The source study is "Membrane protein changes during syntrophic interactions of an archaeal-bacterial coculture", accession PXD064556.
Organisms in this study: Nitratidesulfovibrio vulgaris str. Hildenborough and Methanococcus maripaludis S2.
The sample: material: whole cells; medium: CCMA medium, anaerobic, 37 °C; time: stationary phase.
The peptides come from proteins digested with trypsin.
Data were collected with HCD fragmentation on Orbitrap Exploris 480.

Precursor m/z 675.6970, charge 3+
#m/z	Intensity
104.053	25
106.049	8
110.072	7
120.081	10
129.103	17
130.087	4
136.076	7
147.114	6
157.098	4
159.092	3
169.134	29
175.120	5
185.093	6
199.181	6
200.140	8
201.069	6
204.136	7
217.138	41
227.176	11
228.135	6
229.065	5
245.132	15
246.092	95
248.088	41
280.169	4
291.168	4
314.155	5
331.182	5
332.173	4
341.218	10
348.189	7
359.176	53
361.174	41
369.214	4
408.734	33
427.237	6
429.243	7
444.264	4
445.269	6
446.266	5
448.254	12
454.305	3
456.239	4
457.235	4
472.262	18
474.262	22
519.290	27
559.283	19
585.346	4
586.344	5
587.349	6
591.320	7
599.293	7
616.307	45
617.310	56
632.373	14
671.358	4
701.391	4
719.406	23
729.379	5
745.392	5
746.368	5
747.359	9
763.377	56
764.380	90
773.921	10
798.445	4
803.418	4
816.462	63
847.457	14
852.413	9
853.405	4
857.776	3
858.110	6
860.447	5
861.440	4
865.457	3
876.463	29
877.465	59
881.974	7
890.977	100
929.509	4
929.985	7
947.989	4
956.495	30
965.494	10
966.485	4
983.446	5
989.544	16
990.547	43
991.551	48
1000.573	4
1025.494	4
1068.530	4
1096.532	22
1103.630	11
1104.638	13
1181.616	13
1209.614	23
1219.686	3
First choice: IMSFGFRGEALPSIASVSR
Estimated confidence: near certain
Mods: none; Molecular formula: C90H145N25O26S; Calculated mass: 2024.0513 Da; Precursor error: +8.8 ppm; Precursor neutral mass: 2024.069 Da
Peak annotations: 104.053 imm(M) | 120.081 imm(F) | 175.120 y1 | 217.138 a2 | 245.132 b2 | 314.155 b3-H2O | 369.214 int ALPS | 408.734 y8 2+ | 448.254 y4 | 519.290 y5 | 632.373 y6 | 701.391 y7-H2O | 719.406 y7 | 745.392 b14-NH3 2+ | 773.921 y15 2+ | 798.445 y8-H2O | 816.462 y8 | 847.457 y16 2+ | 881.974 y17-H2O 2+ | 890.977 y17 2+ | 947.989 y18-NH3 2+ | 956.495 y18 2+ | 1000.573 y10 | 1025.494 b9 | 1068.530 a10 | 1096.532 b10 | 1181.616 a11 | 1209.614 b11
Looks chimeric with: MNILIFGPNGSGK/2 at m/z 674.36, with 147.114 y1 | 204.136 y2 | 246.092 b2 | 291.168 y3 | 348.189 y4 | 359.176 b3 | 472.262 b4 | 559.283 y6 | 585.346 b5 | 616.307 y7 | 763.377 y8 | 876.463 y9 | 989.544 y10